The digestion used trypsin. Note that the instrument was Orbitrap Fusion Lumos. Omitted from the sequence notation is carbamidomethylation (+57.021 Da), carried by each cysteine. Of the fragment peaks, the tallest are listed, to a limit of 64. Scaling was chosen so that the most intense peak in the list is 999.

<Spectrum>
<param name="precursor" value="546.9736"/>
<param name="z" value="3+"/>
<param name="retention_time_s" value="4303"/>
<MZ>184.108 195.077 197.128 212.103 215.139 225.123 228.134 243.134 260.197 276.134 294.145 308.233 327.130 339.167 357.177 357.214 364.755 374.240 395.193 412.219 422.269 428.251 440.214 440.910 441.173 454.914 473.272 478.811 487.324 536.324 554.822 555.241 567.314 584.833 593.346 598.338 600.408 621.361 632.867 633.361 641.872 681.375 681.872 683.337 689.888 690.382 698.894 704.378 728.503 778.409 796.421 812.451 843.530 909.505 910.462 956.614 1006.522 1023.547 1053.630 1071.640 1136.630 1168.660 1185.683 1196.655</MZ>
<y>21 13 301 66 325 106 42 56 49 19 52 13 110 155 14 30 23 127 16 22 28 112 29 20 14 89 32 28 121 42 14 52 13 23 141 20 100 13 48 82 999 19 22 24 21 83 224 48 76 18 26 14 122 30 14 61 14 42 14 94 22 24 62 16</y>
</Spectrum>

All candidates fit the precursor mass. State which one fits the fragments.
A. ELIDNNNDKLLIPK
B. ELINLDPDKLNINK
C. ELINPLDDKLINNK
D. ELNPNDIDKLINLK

Candidate D: ELNPNDIDKLINLK. Looking at matched b and y ions, we get 4 for A, 5 for B, 6 for C and 18 for D.

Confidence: firm
Ion assignments: 641.872 y11^2, 215.139 a2, 698.894 y12^2, 339.167 b3-H2O, 593.346 y10^2, 374.240 y3, 843.530 y7, 487.324 y4, 428.251 y11^3, 327.130 internal PND, 225.123 b2-H2O, 600.408 y5, 1071.640 y9, 690.382 y12-NH3^2, 633.361 y11-NH3^2, 728.503 y6, 212.103 internal NP, 1185.683 y10, 956.614 y8, 243.134 b2, 555.241 internal PNDID, 260.197 y2, 632.867 y11-H2O^2, 536.324 y9^2, 228.134 internal LN, 357.214 y3-NH3, 440.214 internal PNDI, 478.811 y8^2, 422.269 y7^2, 683.337 internal PNDIDK, 1168.660 y10-NH3, 364.755 y6^2, 584.833 y10-NH3^2, 184.108 internal NP-CO, 689.888 y12-H2O^2, 441.173 internal NPND, 357.177 b3, 1053.630 y9-H2O